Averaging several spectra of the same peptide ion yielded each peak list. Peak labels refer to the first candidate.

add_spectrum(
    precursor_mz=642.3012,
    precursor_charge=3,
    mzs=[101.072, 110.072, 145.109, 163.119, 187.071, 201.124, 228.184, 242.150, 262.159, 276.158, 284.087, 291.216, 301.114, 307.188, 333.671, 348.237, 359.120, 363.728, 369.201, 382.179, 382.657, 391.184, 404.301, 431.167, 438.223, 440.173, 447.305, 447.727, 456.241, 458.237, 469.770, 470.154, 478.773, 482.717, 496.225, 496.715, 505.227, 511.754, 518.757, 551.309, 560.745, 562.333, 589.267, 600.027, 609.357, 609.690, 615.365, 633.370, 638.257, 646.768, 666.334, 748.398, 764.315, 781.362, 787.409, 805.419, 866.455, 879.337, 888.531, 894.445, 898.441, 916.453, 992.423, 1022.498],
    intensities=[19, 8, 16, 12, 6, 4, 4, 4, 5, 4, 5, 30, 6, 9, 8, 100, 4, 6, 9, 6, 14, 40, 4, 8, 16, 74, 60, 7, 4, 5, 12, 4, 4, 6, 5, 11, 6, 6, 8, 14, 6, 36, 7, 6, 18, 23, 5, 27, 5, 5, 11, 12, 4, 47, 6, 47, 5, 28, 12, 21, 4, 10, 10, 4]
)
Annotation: {"y1 +K(+144.10)": 291.216, "y2 +G": 348.237, "y3 +V": 447.305, "y4 +D": 562.333, "y5 +A": 633.370, "y6 +D": 748.398, "y7 +G": 805.419, "b2 +(+144.10)-SH": 369.201, "b5 +S(+79.97)LD": 764.315, "b5++": 382.657, "b6 +D": 879.337, "b6++": 440.173, "b7 +L": 992.423, "b7++": 496.715, "b8++ +Q": 560.745, "b10++ +GD": 646.768, "y5-H2O": 615.365, "y7-H2O": 787.409, "y8-NH3": 916.453, "y8-H2O++": 458.237, "b3-H3PO4": 438.223, "b4-H3PO4": 551.309, "b4-H3PO4++": 276.158, "b5-H3PO4": 666.334, "b5-H3PO4++": 333.671, "b6-H3PO4": 781.362, "b6-H3PO4++": 391.184, "b6-H2O++": 431.167, "b7-H3PO4": 894.445, "b7-H3PO4++": 447.727, "b8-H3PO4": 1022.498, "b8-H3PO4++": 511.754, "b10-NH3++": 638.257, "int(DA)": 187.071, "int(LQ)": 242.150, "int(QGD)": 301.114, "int(GDAD)": 359.120, "Imm-Q": 101.072, "Imm-H": 110.072, "cleaved tag": 145.109}
Proposed sequence: (+144.10)-SHS(+79.97)LDDLQGDADVGK(+144.10) (confidence 98%)
Source protein: SAM and SH3 domain-containing protein 1 (Sash1, P59808) | Residues: 829-843 | Stretches of unproven order: S1-H2, S3-D5

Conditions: The sample under study is from Mus musculus. For these spectra the fragmentation method was HCD.